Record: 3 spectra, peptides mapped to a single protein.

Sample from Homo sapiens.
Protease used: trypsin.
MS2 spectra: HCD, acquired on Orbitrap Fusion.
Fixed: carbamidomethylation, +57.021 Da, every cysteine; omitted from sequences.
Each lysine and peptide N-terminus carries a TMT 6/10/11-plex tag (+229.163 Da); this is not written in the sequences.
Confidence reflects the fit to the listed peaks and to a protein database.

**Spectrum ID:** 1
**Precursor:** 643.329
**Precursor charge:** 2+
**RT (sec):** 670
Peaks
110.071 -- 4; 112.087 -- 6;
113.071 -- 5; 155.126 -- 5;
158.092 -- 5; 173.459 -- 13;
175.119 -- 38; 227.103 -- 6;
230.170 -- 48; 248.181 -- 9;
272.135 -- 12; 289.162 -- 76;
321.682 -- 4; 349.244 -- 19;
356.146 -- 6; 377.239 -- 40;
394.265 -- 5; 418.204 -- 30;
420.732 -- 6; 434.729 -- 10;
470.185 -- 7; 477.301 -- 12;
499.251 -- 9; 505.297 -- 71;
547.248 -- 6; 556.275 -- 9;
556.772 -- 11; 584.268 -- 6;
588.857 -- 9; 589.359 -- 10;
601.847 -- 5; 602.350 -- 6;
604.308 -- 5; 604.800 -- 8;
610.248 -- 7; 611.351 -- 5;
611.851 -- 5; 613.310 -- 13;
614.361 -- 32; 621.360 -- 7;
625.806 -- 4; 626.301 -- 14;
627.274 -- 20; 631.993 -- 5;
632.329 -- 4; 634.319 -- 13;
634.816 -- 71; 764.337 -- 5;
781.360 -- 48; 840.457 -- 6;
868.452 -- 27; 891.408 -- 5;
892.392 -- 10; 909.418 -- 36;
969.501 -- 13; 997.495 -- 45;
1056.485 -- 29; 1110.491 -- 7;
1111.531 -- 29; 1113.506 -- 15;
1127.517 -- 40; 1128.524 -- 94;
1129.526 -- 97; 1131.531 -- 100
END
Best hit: FQHPEENR
Reliability: 99%
What each peak is: 110.07 imm. H, 112.09 imm. R-NH3, 158.09 y1-NH3, 175.12 y1, 227.10 internal PE, 230.17 intact tag, 272.14 y2-NH3, 289.16 y2, 349.24 a1, 356.15 internal PEE, 377.24 b1, 418.20 y3, 434.73 b5²⁺, 470.19 internal PEEN, 477.30 a2, 499.25 b6²⁺, 505.30 b2, 547.25 y4, 556.28 b7²⁺, 556.77 b7²⁺ 13C, 614.36 a3, 627.27 y5-NH3, 634.32 parent-H2O²⁺, 634.82 parent-NH3²⁺, 764.34 y6-NH3, 781.36 y6, 840.46 a5, 868.45 b5, 891.41 y7-H2O, 892.39 y7-NH3, 909.42 y7, 969.50 a6, 997.50 b6, 1111.53 b7

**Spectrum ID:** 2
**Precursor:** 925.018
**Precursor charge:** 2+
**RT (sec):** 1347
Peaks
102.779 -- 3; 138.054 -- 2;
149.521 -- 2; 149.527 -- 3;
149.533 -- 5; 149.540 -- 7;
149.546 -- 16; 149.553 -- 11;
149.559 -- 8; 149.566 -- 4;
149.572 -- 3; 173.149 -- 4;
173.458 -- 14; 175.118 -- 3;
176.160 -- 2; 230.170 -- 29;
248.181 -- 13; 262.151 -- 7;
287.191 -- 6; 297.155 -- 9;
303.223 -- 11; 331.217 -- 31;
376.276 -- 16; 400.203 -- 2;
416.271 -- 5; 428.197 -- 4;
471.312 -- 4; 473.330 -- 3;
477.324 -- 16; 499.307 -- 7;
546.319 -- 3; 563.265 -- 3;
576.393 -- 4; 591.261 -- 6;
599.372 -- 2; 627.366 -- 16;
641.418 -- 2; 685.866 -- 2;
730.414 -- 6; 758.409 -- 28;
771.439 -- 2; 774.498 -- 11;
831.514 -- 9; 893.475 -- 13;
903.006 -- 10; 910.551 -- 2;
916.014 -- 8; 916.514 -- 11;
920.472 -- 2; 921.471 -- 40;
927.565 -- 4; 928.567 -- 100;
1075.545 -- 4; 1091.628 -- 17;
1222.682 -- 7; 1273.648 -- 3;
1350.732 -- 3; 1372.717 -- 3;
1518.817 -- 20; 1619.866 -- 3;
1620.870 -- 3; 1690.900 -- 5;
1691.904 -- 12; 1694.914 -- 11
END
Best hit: TPAQMYPGPTVTK
Reliability: 99%
What each peak is: 230.17 intact tag, 297.16 internal PAQ, 303.22 a1, 331.22 b1, 376.28 y1, 428.20 internal PAQM, 471.31 a3, 477.32 y2, 499.31 b3, 546.32 y8²⁺, 576.39 y3, 591.26 internal PAQMY, 599.37 a4, 627.37 b4, 730.41 a5, 758.41 b5, 774.50 y5, 831.51 y6, 893.48 a6, 910.55 y7-H2O, 916.01 parent-H2O²⁺, 916.51 parent-NH3²⁺, 921.47 b6, 928.57 y7, 1075.55 b8, 1091.63 y8, 1222.68 y9, 1273.65 b10, 1350.73 y10, 1372.72 b11, 1518.82 y12

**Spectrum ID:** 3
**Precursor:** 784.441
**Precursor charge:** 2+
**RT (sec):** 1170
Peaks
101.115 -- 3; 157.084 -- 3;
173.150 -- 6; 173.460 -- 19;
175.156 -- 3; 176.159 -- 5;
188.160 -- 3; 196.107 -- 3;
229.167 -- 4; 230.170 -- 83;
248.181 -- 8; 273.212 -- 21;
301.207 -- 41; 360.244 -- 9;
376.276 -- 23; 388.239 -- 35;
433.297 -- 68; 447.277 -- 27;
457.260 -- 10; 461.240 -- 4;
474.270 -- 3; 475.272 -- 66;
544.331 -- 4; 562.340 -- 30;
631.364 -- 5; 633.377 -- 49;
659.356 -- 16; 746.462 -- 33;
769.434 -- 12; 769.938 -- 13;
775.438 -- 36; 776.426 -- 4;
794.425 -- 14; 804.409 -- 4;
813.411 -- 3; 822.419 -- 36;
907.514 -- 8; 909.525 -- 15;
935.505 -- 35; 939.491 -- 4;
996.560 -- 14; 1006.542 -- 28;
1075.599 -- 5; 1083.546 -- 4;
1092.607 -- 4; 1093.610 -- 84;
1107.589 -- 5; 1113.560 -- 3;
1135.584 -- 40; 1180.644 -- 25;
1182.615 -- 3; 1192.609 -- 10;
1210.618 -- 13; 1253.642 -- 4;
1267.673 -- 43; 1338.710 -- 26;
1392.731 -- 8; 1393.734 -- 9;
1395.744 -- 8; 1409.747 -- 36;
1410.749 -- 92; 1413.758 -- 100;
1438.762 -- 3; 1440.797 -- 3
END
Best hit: ASSPSYLAEGK
Reliability: 99%
What each peak is: 230.17 intact tag, 273.21 a1, 301.21 b1, 360.24 a2, 376.28 y1, 388.24 b2, 433.30 y2, 447.28 a3, 457.26 b3-H2O, 461.24 internal PSYL, 475.27 b3, 544.33 y3-H2O, 562.34 y3, 631.36 a5, 633.38 y4, 659.36 b5, 746.46 y5, 775.44 parent-H2O²⁺, 794.43 a6, 804.41 b6-H2O, 822.42 b6, 907.51 a7, 909.53 y6, 935.51 b7, 996.56 y7, 1006.54 b8, 1075.60 y8-H2O, 1093.61 y8, 1107.59 a9, 1135.58 b9, 1180.64 y9, 1192.61 b10, 1267.67 y10

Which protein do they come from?
IQ domain-containing protein N (IQCN, Q9H0B3).

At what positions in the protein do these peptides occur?
FQHPEENR (173-180), TPAQMYPGPTVTK (377-389), ASSPSYLAEGK (569-579).

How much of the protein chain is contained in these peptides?
Residues covered: 32; residues in the protein: 1180; coverage: 3%.